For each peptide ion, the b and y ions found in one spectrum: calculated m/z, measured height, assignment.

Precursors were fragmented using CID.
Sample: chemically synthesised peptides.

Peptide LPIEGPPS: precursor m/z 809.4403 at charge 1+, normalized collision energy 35
	300.16/999 = y3
	453.27/649 = b4
	510.29/569 = b5
	696.36/330 = y7
	486.22/240 = y5
	607.34/220 = b6
	357.18/170 = y4
	704.40/110 = b7
	599.30/90 = y6
	324.23/50 = b3

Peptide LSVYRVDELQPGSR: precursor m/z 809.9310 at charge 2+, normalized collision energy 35
	786.41/999 = y7
	833.45/909 = b7
	1203.64/509 = b10
	657.37/420 = y6
	962.49/330 = b8
	416.23/290 = y4
	901.44/190 = y8
	1000.51/190 = y9
	619.36/110 = b5
	1075.58/110 = b9
	544.28/100 = y5
	709.87/90 = y12++
	417.23/70 = b7++
	1444.74/60 = b13
	718.42/50 = b6
	660.34/40 = y11++
	753.39/40 = y13++
	578.81/30 = y10++
	602.32/30 = b10++
	1357.71/20 = b12
	538.29/10 = b9++
	722.88/10 = b13++

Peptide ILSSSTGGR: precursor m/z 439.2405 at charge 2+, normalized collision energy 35
	651.31/999 = y7
	227.18/320 = b2
	477.24/140 = y5
	564.27/110 = y6
	382.70/100 = y8++
	314.21/60 = b3
	390.21/50 = y4
	764.39/50 = y8
	401.24/40 = b4
	289.16/20 = y3
	589.32/20 = b6
	326.16/10 = y7++
	488.27/10 = b5

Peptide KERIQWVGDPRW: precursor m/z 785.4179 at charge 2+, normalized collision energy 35
	1112.58/999 = b9
	458.25/699 = y3
	655.39/20 = b5
	683.37/20 = b11++

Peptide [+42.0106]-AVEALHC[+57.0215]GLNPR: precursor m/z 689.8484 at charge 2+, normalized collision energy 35
	853.41/999 = y7
	716.35/849 = y6
	633.32/769 = y11++
	663.35/719 = b6
	413.20/569 = b4
	342.17/420 = b3
	556.32/330 = y5
	966.49/320 = y8
	823.38/270 = b7
	1107.53/270 = b10
	583.79/230 = y10++
	993.48/220 = b9
	272.17/210 = y2
	1037.53/200 = y9
	427.21/180 = y7++
	526.29/180 = b5
	602.79/140 = b11++
	386.21/130 = y3
	483.75/120 = y8++
	519.27/120 = y9++
	880.40/110 = b8
	499.30/100 = y4
	554.27/80 = b10++
	1166.57/80 = y10
	412.19/60 = b7++
	213.12/50 = b2
	1204.58/50 = b11
	440.70/30 = b8++
	332.18/20 = b6++
	497.24/20 = b9++

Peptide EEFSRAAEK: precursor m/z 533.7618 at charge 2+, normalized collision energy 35
	920.41/999 = b8
	404.72/919 = y7++
	469.24/715 = y8++
	808.43/522 = y7
	661.36/375 = y6
	791.37/340 = b7
	460.71/295 = b8++
	259.09/159 = b2
	418.23/136 = y4
	720.33/114 = b6
	649.29/102 = b5
	276.16/91 = y2
	574.33/91 = y5
	347.19/68 = y3
	396.19/68 = b7++
	360.67/34 = b6++
	406.16/34 = b3
	331.19/23 = y6++
	287.67/11 = y5++
	937.47/11 = y8

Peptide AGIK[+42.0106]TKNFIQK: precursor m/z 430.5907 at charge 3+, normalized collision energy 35
	581.35/999 = y9++
	609.86/709 = y10++
	524.81/679 = y8++
	388.26/490 = y3
	412.26/400 = b4
	649.37/240 = y5
	242.15/150 = b3
	535.32/150 = y4
	129.07/130 = b2
	321.20/110 = b6++
	572.33/100 = b10++
	439.76/90 = y7++
	513.30/80 = b5
	147.11/60 = y1
	378.22/60 = b7++
	389.23/60 = y6++
	641.40/60 = b6
	451.76/50 = b8++
	268.17/40 = y4++
	325.19/40 = y5++
	508.30/40 = b9++
	275.17/30 = y2
	257.16/20 = b5++
	755.44/20 = b7
	902.51/20 = b8

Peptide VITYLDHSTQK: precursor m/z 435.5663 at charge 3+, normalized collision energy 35
	546.77/999 = y9++
	213.16/110 = b2
	603.31/90 = y10++
	414.71/30 = y7++
	496.25/30 = y8++
	515.76/10 = b9++

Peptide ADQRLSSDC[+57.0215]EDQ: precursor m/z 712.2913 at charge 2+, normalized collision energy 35
	671.35/999 = b6
	1277.51/985 = b11
	584.32/972 = b5
	639.26/932 = b11++
	1162.48/878 = b10
	873.41/810 = b8
	840.27/729 = y7
	619.26/702 = y10++
	753.24/607 = y6
	758.38/554 = b7
	551.18/526 = y4
	1033.44/405 = b9
	666.20/378 = y5
	953.35/338 = y8
	471.23/283 = b4
	262.10/230 = y2
	676.77/175 = y11++
	581.74/149 = b10++
	1109.45/135 = y9
	391.15/81 = y3
	555.23/13 = y9++

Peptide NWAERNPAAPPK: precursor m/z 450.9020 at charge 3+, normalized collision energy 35
	525.79/999 = y10++
	301.13/160 = b2
	490.27/110 = y9++
	412.26/80 = y4
	290.68/70 = y6++
	425.75/50 = y8++
	341.22/40 = y3
	470.23/40 = b8++
	505.74/30 = b9++
	618.83/30 = y11++
	372.17/20 = b3
	483.29/20 = y5
	580.35/20 = y6
	771.35/20 = b6
	386.18/10 = b6++
	602.80/10 = b11++